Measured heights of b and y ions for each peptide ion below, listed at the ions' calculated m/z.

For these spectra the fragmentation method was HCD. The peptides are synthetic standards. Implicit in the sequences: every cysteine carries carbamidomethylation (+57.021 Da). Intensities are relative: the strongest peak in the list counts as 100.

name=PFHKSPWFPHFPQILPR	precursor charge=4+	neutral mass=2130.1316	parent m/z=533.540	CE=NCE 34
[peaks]
Masse 175.119, Int. 22 y1
Masse 193.132, Int. 2 y3(2+)
Masse 245.128, Int. 14 b2
Masse 255.645, Int. 6 b4(2+)
Masse 272.172, Int. 29 y2
Masse 299.161, Int. 6 b5(2+)
Masse 313.703, Int. 2 y5(2+)
Masse 347.687, Int. 3 b6(2+)
Masse 362.229, Int. 76 y6(2+)
Masse 382.187, Int. 31 b3
Masse 385.256, Int. 29 y3
Masse 421.214, Int. 9 b10(3+)
Masse 435.763, Int. 7 y7(2+)
Masse 440.727, Int. 8 b7(2+)
Masse 470.237, Int. 3 b11(3+)
Masse 498.340, Int. 53 y4
Masse 504.293, Int. 18 y8(2+)
Masse 510.282, Int. 12 b4
Masse 512.282, Int. 14 y12(3+)
Masse 514.261, Int. 9 b8(2+)
Masse 545.274, Int. 6 b13(3+)
Masse 552.819, Int. 32 y9(2+)
Masse 562.787, Int. 10 b9(2+)
Masse 597.314, Int. 7 b5
Masse 626.398, Int. 23 y5
Masse 629.677, Int. 10 y15(3+)
Masse 631.317, Int. 22 b10(2+)
Masse 678.700, Int. 4 y16(3+)
Masse 694.367, Int. 6 b6
Masse 704.851, Int. 8 b11(2+)
Masse 719.393, Int. 5 y11(2+)
Masse 723.451, Int. 100 y6
Masse 767.919, Int. 8 y12(2+)
Masse 811.436, Int. 5 y13(2+)
Masse 817.407, Int. 4 b13(2+)
Masse 870.520, Int. 21 y7
Masse 875.483, Int. 10 y14(2+)
Masse 880.446, Int. 6 b7
Masse 1007.578, Int. 5 y8
Masse 1027.515, Int. 8 b8
Masse 1104.631, Int. 14 y9

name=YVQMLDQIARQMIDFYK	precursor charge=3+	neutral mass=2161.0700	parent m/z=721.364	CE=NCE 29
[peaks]
Masse 147.113, Int. 15 y1
Masse 263.139, Int. 26 b2
Masse 310.176, Int. 13 y2
Masse 391.198, Int. 22 b3
Masse 457.245, Int. 18 y3
Masse 572.271, Int. 7 y4
Masse 586.300, Int. 8 y9(2+)
Masse 642.842, Int. 8 y10(2+)
Masse 685.356, Int. 9 y5
Masse 706.871, Int. 11 y11(2+)
Masse 764.385, Int. 34 y12(2+)
Masse 820.927, Int. 34 y13(2+)
Masse 886.447, Int. 67 y14(2+)
Masse 950.476, Int. 100 y15(2+)
Masse 1000.011, Int. 10 y16(2+)

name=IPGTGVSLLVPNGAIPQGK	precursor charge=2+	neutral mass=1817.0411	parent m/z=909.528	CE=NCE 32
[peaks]
Masse 147.113, Int. 3 y1
Masse 204.134, Int. 10 y2
Masse 211.144, Int. 5 b2
Masse 332.193, Int. 4 y3
Masse 369.213, Int. 3 b4
Masse 426.235, Int. 2 b5
Masse 429.246, Int. 100 y4
Masse 525.303, Int. 8 b6
Masse 542.330, Int. 6 y5
Masse 612.335, Int. 9 b7
Masse 613.367, Int. 3 y6
Masse 670.388, Int. 4 y7
Masse 725.419, Int. 13 b8
Masse 725.425, Int. 13 y15(2+)
Masse 838.503, Int. 8 b9
Masse 852.986, Int. 5 y18(2+)
Masse 881.484, Int. 35 y9
Masse 937.572, Int. 20 b10
Masse 980.552, Int. 9 y10
Masse 1093.636, Int. 9 y11
Masse 1206.720, Int. 5 y12
Masse 1276.726, Int. 5 b14
Masse 1293.753, Int. 7 y13
Masse 1389.810, Int. 4 b15
Masse 1607.911, Int. 3 y17

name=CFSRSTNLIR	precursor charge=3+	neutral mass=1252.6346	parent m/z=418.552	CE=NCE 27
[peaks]
Masse 175.119, Int. 35 y1
Masse 201.147, Int. 4 y3(2+)
Masse 276.123, Int. 2 b4(2+)
Masse 288.203, Int. 14 y2
Masse 401.287, Int. 13 y3
Masse 430.259, Int. 3 y7(2+)
Masse 473.775, Int. 100 y8(2+)
Masse 515.330, Int. 15 y4
Masse 547.309, Int. 63 y9(2+)
Masse 616.378, Int. 3 y5
Masse 703.410, Int. 4 y6
Masse 853.362, Int. 3 b7

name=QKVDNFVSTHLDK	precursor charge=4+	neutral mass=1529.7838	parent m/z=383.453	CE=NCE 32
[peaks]
Masse 147.113, Int. 53 y1
Masse 234.126, Int. 6 y6(3+)
Masse 256.645, Int. 36 y4(2+)
Masse 262.140, Int. 36 y2
Masse 307.169, Int. 23 y5(2+)
Masse 350.685, Int. 65 y6(2+)
Masse 375.224, Int. 46 y3
Masse 400.219, Int. 14 y7(2+)
Masse 471.256, Int. 12 b4
Masse 512.283, Int. 62 y4
Masse 585.299, Int. 4 b5
Masse 613.330, Int. 31 y5
Masse 700.362, Int. 100 y6
Masse 799.431, Int. 12 y7

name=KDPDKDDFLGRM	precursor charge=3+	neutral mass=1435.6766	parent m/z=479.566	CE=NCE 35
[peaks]
Masse 150.058, Int. 32 y1
Masse 238.636, Int. 2 y4(2+)
Masse 244.129, Int. 36 b2
Masse 306.159, Int. 3 y2
Masse 312.170, Int. 2 y5(2+)
Masse 341.182, Int. 17 b3
Masse 350.169, Int. 8 b6(2+)
Masse 363.181, Int. 77 y3
Masse 407.682, Int. 10 b7(2+)
Masse 456.209, Int. 29 b4
Masse 476.265, Int. 70 y4
Masse 481.217, Int. 3 b8(2+)
Masse 491.245, Int. 28 y8(2+)
Masse 548.758, Int. 18 y9(2+)
Masse 584.304, Int. 8 b5
Masse 597.285, Int. 100 y10(2+)
Masse 623.333, Int. 53 y5
Masse 654.798, Int. 20 y11(2+)
Masse 699.331, Int. 2 b6
Masse 738.360, Int. 32 y6
Masse 814.358, Int. 2 b7
Masse 853.387, Int. 34 y7
Masse 981.482, Int. 10 y8
Masse 1096.509, Int. 9 y9

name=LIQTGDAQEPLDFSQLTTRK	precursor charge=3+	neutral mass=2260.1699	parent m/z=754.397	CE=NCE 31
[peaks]
Masse 147.113, Int. 5 y1
Masse 227.175, Int. 69 b2
Masse 253.158, Int. 1 y4(2+)
Masse 303.214, Int. 7 y2
Masse 309.700, Int. 1 y5(2+)
Masse 355.234, Int. 38 b3
Masse 373.730, Int. 2 y6(2+)
Masse 404.262, Int. 13 y3
Masse 417.246, Int. 5 y7(2+)
Masse 456.282, Int. 8 b4
Masse 490.780, Int. 13 y8(2+)
Masse 505.309, Int. 35 y4
Masse 513.303, Int. 1 b5
Masse 548.293, Int. 8 y9(2+)
Masse 604.835, Int. 4 y10(2+)
Masse 618.393, Int. 21 y5
Masse 628.330, Int. 1 b6
Masse 653.362, Int. 100 y11(2+)
Masse 699.367, Int. 3 b7
Masse 717.883, Int. 32 y12(2+)
Masse 746.452, Int. 15 y6
Masse 781.912, Int. 16 y13(2+)
Masse 817.431, Int. 34 y14(2+)
Masse 827.426, Int. 1 b8
Masse 833.484, Int. 27 y7
Masse 874.944, Int. 11 y15(2+)
Masse 903.455, Int. 47 y16(2+)
Masse 953.979, Int. 61 y17(2+)
Masse 956.468, Int. 4 b9
Masse 980.552, Int. 35 y8
Masse 1018.008, Int. 27 y18(2+)
Masse 1074.550, Int. 3 y19(2+)
Masse 1095.579, Int. 20 y9
Masse 1208.663, Int. 6 y10
Masse 1305.716, Int. 79 y11
Masse 1434.759, Int. 16 y12
Masse 1562.817, Int. 3 y13
Masse 1633.854, Int. 1 y14